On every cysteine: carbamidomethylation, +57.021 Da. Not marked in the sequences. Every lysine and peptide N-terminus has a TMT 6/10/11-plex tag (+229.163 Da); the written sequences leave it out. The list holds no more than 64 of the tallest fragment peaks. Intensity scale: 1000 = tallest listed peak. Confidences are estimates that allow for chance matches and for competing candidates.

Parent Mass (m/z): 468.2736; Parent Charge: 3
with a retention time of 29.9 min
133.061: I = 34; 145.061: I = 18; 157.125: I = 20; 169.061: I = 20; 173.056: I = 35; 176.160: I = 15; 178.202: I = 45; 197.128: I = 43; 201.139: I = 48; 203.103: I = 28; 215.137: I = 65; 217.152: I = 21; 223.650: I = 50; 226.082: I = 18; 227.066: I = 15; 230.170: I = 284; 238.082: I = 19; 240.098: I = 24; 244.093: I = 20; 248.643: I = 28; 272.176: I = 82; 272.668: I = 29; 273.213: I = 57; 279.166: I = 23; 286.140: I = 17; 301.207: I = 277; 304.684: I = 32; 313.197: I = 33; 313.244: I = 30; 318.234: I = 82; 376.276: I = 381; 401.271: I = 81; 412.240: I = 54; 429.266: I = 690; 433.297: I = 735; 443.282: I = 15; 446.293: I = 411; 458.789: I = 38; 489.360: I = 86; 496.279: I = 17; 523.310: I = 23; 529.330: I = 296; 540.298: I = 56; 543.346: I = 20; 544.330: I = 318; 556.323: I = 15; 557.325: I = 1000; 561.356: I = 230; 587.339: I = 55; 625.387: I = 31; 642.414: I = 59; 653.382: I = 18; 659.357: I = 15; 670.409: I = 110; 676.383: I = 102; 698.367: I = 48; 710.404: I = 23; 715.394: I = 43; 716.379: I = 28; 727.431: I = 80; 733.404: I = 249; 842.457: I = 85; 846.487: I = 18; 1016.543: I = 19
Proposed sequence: AQQLGDQGK (secure)
Mods: only the fixed ones; Molecular formula: C54[13C]8H105N15[15N]2O19; Precursor mass error: +0.6 ppm; Matched intensity: 78%; Bonds covered: 8 of 8; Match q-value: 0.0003; Measured neutral mass: 1401.799 Da
Fragment matches: int(GD-28) 145.06 | int(GD) 173.06 | y2^2 217.15 | cleaved tag 230.17 | int(DQ) 244.09 | y3-17^2 272.67 | a1 273.21 | int(LGD) 286.14 | b1 301.21 | y1 376.28 | a2 401.27 | b2-17 412.24 | b2 429.27 | y2 433.30 | a3 529.33 | b3-17 540.30 | y3-18 543.35 | y3-17 544.33 | b3 557.33 | y3 561.36 | a4 642.41 | b4-17 653.38 | y4-17 659.36 | b4 670.41 | y4 676.38 | b5-17 710.40 | y5-18 715.39 | y5-17 716.38 | b5 727.43 | y5 733.40 | b6 842.46 | y6 846.49

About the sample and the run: Sample: Mus musculus. Conditions of this sample: run type: fraction series; material: liver; genotype: Hlcs floxed; time: 24 h fasted; tmt mix: eGFP-injected control and iCre-injected Hlcs liver knockout; fraction: 14. Enzymatic digestion was performed using trypsin. Instrument: Orbitrap Fusion Lumos (fragmentation by HCD).